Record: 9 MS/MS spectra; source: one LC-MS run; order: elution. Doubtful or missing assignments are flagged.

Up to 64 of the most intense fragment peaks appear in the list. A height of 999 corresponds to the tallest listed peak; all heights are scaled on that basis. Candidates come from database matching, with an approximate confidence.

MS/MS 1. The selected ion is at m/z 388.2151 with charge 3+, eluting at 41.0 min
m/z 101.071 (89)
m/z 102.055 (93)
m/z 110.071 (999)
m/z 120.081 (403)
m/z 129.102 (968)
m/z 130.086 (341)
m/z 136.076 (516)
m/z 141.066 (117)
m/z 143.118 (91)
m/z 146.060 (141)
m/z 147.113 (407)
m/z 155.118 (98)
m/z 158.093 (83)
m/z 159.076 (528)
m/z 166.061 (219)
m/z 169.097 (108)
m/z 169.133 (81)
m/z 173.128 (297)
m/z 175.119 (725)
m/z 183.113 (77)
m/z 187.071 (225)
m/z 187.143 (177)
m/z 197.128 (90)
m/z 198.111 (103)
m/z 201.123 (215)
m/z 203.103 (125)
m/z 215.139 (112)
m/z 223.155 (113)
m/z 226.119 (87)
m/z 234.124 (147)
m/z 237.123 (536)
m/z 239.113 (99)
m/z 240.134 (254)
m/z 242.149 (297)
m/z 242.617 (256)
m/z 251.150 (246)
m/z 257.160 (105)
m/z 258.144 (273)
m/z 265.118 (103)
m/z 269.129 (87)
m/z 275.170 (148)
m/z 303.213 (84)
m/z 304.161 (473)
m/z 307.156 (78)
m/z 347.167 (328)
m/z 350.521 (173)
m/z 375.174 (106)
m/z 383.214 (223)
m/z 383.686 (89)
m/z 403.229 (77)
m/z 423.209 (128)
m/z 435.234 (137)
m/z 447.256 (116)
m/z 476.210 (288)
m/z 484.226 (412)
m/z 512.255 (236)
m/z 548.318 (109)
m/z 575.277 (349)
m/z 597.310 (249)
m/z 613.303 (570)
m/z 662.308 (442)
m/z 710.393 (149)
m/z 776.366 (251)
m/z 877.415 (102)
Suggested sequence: IHTTIIHGDR
Est. probability: 98%
Calculated mass: 1161.6255 Da; Precursor error: -1.7 ppm; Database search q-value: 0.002
Fragment annotation: 110.071 is imm H, 158.093 is y1-NH3+, 175.119 is y1+, 223.155 is a2+, 242.617 is y4++, 251.150 is b2+, 347.167 is y3+, 350.521 is y9+++, 435.234 is b4-H2O+, 484.226 is y4+, 548.318 is b5-H2O+, 597.310 is y5+, 710.393 is y6+
Probable co-eluting peptide: DAVTYTEHAR, 3+, precursor 388.19. Ions: 187.071 is b2+, 383.214 is y3+, 512.255 is y4+, 613.303 is y5+, 776.366 is y6+, 877.415 is y7+

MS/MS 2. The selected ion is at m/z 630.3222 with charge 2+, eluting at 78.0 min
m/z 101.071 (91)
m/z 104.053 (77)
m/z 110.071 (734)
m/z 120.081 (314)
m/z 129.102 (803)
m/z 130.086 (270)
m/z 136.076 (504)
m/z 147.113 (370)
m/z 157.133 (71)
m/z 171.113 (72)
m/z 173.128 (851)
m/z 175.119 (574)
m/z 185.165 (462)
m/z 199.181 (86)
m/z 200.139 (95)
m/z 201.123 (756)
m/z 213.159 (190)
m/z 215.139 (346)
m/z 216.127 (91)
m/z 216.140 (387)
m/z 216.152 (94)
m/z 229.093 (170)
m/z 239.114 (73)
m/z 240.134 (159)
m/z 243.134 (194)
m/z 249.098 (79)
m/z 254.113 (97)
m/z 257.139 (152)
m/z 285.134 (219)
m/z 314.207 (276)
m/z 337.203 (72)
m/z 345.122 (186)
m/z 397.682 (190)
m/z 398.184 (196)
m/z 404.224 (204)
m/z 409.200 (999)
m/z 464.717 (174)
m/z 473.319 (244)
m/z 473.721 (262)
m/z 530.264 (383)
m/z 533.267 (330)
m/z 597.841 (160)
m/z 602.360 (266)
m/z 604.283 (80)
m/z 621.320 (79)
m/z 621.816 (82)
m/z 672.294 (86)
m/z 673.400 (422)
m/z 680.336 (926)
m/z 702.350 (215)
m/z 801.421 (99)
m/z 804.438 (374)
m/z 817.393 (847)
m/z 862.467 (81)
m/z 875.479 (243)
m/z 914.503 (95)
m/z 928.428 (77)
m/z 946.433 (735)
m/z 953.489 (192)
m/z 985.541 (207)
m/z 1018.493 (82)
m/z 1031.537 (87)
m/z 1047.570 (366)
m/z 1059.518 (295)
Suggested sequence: not identified
Some peaks fit a peptide that may have been co-isolated: EKHFITGAQAMAEAVKR, 3+, precursor 629.67. Ions: 175.119 is y1+, 473.319 is y4+, 602.360 is y5+, 673.400 is y6+, 804.438 is y7+, 875.479 is y8+

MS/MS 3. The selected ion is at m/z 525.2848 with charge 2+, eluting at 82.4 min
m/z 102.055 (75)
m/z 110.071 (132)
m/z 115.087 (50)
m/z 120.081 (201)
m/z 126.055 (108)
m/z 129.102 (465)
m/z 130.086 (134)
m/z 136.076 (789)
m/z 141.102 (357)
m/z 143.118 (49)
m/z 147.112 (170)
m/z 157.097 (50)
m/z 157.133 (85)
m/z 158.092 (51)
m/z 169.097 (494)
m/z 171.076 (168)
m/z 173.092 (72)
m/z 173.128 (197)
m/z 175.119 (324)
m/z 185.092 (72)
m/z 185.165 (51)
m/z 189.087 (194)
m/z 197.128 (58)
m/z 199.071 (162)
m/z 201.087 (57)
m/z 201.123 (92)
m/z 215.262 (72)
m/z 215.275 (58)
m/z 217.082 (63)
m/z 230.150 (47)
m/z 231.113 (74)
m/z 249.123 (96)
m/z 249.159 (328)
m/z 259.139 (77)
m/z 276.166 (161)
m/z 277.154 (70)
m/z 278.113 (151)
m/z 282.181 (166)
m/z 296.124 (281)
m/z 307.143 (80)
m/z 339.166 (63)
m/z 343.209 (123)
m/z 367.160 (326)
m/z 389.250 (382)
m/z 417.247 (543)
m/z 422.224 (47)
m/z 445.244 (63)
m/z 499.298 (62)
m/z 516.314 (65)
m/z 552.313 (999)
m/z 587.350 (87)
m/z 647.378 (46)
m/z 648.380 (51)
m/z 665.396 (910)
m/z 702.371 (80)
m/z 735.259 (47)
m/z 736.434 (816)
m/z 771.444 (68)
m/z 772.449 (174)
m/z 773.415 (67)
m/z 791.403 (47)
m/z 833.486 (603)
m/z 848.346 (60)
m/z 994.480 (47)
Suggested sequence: ESPALYITR
Est. probability: 99%
Calculated mass: 1048.5553 Da; Precursor error: -0.3 ppm; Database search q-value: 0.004
Fragment annotation: 102.055 is a1+, 136.076 is imm Y, 141.102 is int. PA-CO, 157.097 is int. SP-CO, 158.092 is y1-NH3+, 169.097 is int. PA, 175.119 is y1+, 185.092 is int. SP, 189.087 is a2+, 199.071 is b2-H2O+, 217.082 is b2+, 249.159 is int. LY-CO, 259.139 is y2-NH3+, 276.166 is y2+, 277.154 is int. LY, 282.181 is int. PAL, 296.124 is b3-H2O+, 367.160 is b4-H2O+, 389.250 is y3+, 417.247 is y7++, 445.244 is int. PALY, 552.313 is y4+, 665.396 is y5+, 736.434 is y6+, 833.486 is y7+

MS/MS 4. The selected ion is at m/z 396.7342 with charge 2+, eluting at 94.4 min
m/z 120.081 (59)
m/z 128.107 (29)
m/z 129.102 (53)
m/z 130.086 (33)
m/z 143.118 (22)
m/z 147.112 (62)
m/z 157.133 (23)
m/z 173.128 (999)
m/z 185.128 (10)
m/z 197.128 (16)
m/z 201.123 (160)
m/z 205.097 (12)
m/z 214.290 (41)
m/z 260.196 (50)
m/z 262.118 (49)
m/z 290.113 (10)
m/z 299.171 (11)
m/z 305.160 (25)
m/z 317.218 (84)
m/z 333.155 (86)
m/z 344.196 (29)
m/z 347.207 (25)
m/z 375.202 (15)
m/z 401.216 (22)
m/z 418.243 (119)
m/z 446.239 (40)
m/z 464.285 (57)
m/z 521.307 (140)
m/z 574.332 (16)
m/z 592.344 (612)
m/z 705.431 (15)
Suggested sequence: SLAGFGLK
Est. probability: 99%
Calculated mass: 791.4541 Da; Precursor error: -0.4 ppm; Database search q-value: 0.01
Fragment annotation: 120.081 is imm F, 129.102 is y1-H2O+, 130.086 is y1-NH3+, 147.112 is y1+, 157.133 is int. LA-CO, 173.128 is a2+, 185.128 is int. LA, 201.123 is b2+, 205.097 is int. GF, 260.196 is y2+, 262.118 is int. GFG, 317.218 is y3+, 333.155 is int. AGFG, 375.202 is int. GFGL, 464.285 is y4+, 521.307 is y5+, 592.344 is y6+, 705.431 is y7+

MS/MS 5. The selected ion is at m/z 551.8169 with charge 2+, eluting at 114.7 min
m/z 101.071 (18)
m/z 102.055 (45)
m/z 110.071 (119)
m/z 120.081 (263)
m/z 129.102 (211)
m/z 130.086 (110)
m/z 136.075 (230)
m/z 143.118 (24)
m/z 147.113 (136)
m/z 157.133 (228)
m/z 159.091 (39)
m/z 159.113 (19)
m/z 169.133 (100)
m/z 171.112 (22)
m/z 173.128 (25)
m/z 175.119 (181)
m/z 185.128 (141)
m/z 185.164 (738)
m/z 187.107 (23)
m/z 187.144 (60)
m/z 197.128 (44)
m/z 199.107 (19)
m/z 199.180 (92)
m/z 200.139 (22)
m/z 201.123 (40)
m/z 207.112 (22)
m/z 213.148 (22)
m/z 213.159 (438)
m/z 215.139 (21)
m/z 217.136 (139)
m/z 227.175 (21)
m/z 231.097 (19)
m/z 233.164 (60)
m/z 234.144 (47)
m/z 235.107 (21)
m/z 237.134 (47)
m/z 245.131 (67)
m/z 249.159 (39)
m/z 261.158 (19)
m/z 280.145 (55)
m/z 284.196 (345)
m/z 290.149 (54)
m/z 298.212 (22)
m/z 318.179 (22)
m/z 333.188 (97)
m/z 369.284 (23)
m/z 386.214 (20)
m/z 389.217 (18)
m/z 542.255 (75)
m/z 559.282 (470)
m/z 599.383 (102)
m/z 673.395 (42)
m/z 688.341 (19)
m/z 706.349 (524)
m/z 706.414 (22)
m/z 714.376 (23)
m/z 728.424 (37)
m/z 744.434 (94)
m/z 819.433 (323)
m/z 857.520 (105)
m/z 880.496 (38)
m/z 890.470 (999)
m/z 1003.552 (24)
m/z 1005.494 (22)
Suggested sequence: VIAIFPEGTR
Est. probability: 98%
Calculated mass: 1101.6182 Da; Precursor error: +0.9 ppm; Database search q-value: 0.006
Fragment annotation: 102.055 is imm E, 120.081 is imm F, 157.133 is int. IA-CO, 175.119 is y1+, 185.128 is int. IA, 185.164 is a2+, 213.159 is b2+, 233.164 is int. IF-CO, 261.158 is int. IF, 280.145 is y5++, 284.196 is b3+, 298.212 is int. IAI, 333.188 is y3+, 542.255 is y5-NH3+, 559.282 is y5+, 688.341 is y6-H2O+, 706.349 is y6+, 819.433 is y7+, 890.470 is y8+, 1003.552 is y9+

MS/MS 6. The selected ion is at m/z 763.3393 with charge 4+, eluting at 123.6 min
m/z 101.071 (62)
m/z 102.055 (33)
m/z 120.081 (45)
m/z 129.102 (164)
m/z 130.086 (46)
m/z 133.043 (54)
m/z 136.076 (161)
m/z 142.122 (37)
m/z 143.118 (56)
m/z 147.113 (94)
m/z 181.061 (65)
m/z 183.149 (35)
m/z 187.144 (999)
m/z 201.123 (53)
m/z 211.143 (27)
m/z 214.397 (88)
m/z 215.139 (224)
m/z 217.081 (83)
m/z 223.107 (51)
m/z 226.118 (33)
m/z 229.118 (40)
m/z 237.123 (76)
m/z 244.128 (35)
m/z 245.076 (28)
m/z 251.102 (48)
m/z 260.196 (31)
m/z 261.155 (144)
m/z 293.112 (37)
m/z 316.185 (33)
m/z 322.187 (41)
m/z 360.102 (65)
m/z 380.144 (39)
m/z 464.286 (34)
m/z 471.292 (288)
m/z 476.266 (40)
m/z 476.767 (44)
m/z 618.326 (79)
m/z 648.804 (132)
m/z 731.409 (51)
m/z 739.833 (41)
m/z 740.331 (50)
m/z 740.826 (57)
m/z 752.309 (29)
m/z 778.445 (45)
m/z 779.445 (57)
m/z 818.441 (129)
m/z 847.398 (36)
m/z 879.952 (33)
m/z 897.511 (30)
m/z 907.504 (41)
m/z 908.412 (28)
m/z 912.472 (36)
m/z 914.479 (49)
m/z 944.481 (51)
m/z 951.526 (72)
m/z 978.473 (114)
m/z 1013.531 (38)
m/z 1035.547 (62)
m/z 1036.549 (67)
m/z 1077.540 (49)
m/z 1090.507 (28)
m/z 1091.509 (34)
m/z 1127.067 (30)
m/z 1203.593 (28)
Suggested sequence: unassigned

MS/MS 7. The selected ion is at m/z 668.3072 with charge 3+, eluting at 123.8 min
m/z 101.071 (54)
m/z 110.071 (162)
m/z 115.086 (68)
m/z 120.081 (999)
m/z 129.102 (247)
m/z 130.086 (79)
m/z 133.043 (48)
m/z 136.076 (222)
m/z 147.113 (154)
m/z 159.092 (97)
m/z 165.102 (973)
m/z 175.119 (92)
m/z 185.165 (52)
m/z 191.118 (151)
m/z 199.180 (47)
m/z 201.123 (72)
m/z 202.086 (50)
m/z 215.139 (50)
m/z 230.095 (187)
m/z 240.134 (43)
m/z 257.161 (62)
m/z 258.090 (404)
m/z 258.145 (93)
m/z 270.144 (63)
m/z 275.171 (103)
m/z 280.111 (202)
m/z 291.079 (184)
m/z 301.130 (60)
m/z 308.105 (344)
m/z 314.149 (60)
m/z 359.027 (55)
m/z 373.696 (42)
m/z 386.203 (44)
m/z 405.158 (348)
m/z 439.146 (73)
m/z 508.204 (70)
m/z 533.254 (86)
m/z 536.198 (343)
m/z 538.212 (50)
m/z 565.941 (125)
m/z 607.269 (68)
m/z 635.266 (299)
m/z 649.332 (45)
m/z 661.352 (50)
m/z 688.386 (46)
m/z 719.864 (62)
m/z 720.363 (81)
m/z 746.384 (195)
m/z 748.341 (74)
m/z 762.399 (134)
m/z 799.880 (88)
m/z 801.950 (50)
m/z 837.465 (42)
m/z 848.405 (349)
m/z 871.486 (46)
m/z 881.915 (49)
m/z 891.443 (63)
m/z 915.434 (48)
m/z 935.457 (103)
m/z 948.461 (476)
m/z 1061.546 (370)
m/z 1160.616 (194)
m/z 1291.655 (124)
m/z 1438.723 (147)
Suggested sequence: FC[+57.0215]PC[+57.0215]FMVIGETKEEQK
Est. probability: 99%
Calculated mass: 2001.8998 Da; Precursor error: -0.0 ppm; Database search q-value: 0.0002
Fragment annotation: 101.071 is imm Q, 120.081 is imm F, 129.102 is y1-H2O+, 130.086 is y1-NH3+, 133.043 is imm C(cam), 147.113 is y1+, 230.095 is int. C[+57.0215]P-CO, 257.161 is y2-H2O+, 258.090 is int. C[+57.0215]P, 258.145 is y2-NH3+, 275.171 is y2+, 280.111 is a2+, 308.105 is b2+, 386.203 is y3-H2O+, 405.158 is b3+, 439.146 is int. C[+57.0215]FM, 533.254 is y4+, 536.198 is int. PC[+57.0215]FM, 538.212 is int. C[+57.0215]FMV, 565.941 is y14+++, 635.266 is int. PC[+57.0215]FMV, 661.352 is y5+, 719.864 is y12++, 720.363 is y12++ iso1, 762.399 is y6+, 799.880 is y13++, 848.405 is y14++, 891.443 is y7+, 948.461 is y8+, 1061.546 is y9+, 1160.616 is y10+, 1291.655 is y11+, 1438.723 is y12+

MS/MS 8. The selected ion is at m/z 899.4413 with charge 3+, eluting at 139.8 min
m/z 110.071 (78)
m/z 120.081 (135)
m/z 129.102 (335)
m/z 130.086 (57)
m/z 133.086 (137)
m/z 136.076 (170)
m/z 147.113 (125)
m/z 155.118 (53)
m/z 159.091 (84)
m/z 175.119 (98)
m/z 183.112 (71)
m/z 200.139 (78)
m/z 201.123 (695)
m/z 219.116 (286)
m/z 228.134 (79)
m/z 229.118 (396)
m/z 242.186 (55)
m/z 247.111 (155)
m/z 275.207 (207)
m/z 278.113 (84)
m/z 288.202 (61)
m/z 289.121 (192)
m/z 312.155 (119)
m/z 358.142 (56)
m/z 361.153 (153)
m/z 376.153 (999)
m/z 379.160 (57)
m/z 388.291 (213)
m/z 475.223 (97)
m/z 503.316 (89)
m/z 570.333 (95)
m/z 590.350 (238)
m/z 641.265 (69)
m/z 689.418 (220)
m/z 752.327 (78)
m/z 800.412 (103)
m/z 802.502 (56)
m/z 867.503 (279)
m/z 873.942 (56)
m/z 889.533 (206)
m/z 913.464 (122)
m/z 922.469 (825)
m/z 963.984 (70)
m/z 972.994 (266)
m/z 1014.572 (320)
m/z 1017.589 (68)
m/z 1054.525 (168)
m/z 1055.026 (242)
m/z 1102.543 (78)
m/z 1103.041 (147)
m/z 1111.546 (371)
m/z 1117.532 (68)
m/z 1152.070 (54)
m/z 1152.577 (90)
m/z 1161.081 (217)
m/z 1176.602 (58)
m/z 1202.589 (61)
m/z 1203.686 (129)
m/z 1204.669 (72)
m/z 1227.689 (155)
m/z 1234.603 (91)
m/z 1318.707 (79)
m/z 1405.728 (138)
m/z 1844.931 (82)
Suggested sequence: none found

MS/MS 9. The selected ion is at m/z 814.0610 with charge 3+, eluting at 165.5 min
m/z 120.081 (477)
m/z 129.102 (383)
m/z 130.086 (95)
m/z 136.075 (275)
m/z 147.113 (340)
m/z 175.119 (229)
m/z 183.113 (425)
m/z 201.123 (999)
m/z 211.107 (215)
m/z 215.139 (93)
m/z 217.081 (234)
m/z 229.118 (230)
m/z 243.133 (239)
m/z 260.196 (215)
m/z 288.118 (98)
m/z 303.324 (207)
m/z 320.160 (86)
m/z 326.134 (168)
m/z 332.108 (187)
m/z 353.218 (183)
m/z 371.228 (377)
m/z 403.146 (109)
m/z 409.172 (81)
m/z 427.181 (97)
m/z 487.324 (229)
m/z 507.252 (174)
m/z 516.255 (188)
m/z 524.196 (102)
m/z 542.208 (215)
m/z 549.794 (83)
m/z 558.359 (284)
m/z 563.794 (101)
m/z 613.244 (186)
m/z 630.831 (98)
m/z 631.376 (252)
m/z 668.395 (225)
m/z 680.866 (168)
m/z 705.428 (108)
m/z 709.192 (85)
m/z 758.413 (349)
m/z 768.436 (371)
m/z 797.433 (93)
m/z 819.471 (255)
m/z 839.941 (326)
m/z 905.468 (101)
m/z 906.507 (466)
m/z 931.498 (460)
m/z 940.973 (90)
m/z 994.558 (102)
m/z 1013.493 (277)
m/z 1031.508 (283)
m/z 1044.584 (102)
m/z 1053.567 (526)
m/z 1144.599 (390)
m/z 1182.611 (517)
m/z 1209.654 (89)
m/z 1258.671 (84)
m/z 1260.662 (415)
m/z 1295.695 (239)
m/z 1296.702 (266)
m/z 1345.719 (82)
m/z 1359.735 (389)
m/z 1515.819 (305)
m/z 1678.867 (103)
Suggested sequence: EVDTDAMYGVIDTLYHTVLER
Est. probability: 90%
Calculated mass: 2439.1628 Da; Precursor error: -0.7 ppm; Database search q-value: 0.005
Fragment annotation: 136.075 is imm Y, 175.119 is y1+, 201.123 is a2+, 211.107 is b2-H2O+, 229.118 is b2+, 288.118 is int. TDA, 320.160 is int. YGV, 326.134 is b3-H2O+, 332.108 is int. DTD, 403.146 is int. DTDA, 427.181 is b4-H2O+, 542.208 is b5-H2O+, 613.244 is b6-H2O+, 758.413 is y13++, 839.941 is y14++, 905.468 is y15++, 940.973 is y16++, 1359.735 is y11+, 1515.819 is y13+, 1678.867 is y14+

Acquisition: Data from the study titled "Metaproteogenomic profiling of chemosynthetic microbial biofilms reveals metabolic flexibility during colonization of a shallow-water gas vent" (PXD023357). Sample conditions: organism: microbial mat metagenome (Epsilon- and Gammaproteobacteria); material: filamentous microbial biofilm; setting: shallow-water marine gas vent, about 3 m depth; extract: total protein, Laemmli buffer and urea, in-gel trypsin digest; method: label-free nanoLC-MS/MS, C18, Q Exactive HF, data-dependent acquisition. Digested with trypsin.